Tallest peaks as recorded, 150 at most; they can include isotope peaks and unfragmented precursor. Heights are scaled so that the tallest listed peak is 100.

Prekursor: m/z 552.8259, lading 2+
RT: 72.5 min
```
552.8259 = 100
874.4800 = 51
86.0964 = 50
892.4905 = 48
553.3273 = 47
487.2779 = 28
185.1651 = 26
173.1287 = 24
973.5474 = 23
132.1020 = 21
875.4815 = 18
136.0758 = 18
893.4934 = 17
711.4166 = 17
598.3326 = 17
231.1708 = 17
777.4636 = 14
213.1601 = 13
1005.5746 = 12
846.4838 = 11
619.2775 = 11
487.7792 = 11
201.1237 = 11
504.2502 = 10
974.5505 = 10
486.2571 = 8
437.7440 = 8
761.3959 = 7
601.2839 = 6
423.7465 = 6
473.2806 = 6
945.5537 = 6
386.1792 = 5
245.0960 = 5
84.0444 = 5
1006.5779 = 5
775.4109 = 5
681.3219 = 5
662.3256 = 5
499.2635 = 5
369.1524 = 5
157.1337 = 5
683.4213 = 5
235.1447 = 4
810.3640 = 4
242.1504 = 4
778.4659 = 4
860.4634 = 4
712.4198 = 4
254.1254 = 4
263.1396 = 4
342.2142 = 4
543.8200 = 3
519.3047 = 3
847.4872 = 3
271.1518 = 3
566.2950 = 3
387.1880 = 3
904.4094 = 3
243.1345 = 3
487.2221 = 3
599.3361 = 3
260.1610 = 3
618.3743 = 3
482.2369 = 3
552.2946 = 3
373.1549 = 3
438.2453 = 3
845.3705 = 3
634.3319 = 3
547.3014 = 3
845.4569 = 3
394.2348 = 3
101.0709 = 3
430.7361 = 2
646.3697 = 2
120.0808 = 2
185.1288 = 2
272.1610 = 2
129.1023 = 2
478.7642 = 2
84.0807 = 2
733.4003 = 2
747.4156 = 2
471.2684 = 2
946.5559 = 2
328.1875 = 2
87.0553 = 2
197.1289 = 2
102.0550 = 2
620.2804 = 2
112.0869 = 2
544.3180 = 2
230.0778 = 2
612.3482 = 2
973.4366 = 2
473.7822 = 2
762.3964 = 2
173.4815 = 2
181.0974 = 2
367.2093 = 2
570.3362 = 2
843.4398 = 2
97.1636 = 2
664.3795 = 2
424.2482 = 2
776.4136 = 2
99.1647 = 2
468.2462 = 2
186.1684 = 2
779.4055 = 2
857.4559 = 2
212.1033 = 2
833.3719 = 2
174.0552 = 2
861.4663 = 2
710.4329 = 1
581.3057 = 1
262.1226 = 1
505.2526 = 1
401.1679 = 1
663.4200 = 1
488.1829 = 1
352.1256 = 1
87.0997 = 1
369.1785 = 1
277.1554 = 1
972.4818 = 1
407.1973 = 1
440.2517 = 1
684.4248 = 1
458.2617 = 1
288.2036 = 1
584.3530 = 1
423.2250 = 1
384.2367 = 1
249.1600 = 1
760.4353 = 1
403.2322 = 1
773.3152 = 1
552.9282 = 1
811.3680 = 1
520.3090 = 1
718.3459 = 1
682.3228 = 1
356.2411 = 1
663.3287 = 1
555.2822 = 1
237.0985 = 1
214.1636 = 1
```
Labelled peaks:
- imm(L/I), 86.10
- imm(N), 87.06
- imm(L/I) iso1, 87.10
- imm(R-NH3), 112.09
- y_1, 132.10
- imm(Y), 136.08
- a_2, 185.17
- a_2 iso1, 186.17
- b_2, 213.16
- b_2 iso1, 214.16
- int(DN), 230.08
- y_2, 231.17
- int(YV-CO), 235.14
- int(IY-CO), 249.16
- int(YV), 263.14
- int(NR), 271.15
- int(IY), 277.16
- b_3, 328.19
- int(NRI), 384.24
- int(DNR), 386.18
- y_3, 394.23
- b_7++, 437.74
- b_7++ iso1, 438.25
- b_8-NH3++, 478.76
- b_8++, 487.28
- b_8++ iso1, 487.78
- int(LDNR), 499.26
- precursor-H2O++, 543.82
- precursor-H2O++ iso1, 544.32
- int(NRIY), 547.30
- precursor++, 552.83
- precursor++ iso1, 553.33
- a_5, 570.34
- b_5-NH3, 581.31
- b_5, 598.33
- b_5 iso1, 599.34
- y_5, 663.42
- a_6, 683.42
- a_6 iso1, 684.42
- b_6, 711.42
- b_6 iso1, 712.42
- y_6-NH3, 760.44
- y_6, 777.46
- y_6 iso1, 778.47
- a_7, 846.48
- a_7 iso1, 847.49
- b_7-NH3, 857.46
- b_7, 874.48
- b_7 iso1, 875.48
- y_7, 892.49
- y_7 iso1, 893.49
- a_8, 945.55
- a_8 iso1, 946.56
- b_8, 973.55
- b_8 iso1, 974.55
- y_8, 1005.57
- y_8 iso1, 1006.58
Top candidate: VLDNRIYVL (confidence 99%)
Modifications: none; Chemical formula: C51H85N13O14; Precursor error: +3.0 ppm; Matched intensity: 70%; Neutral mass: 1103.637 Da
Likely interfering peptide: SLADVDPM(+15.99)QL, charge 2, m/z 552.77; its peaks: b_2 201.12, y_2 260.16, b_3 272.16, b_4 387.19, y_3 407.20, b_5 486.26, y_4 504.25, b_6 601.28, y_5 619.28, y_6 718.35, y_7 833.37, b_8 845.37, y_8 904.41, b_9 973.44

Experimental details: Species sampled: Homo sapiens. Experimental condition: run type: fraction series; strain: SK-N-MC expressing HLA-A*02:01; material: cells; health: Ewing sarcoma; treatment: interferon gamma; dose: 100 IU/mL; time: 24 h; extract: HLA class I peptides (bb7.2 immunoprecipitation); fraction: 4. Digestion protocol: none (no protease). Precursors were fragmented using HCD; instrument: Orbitrap Fusion.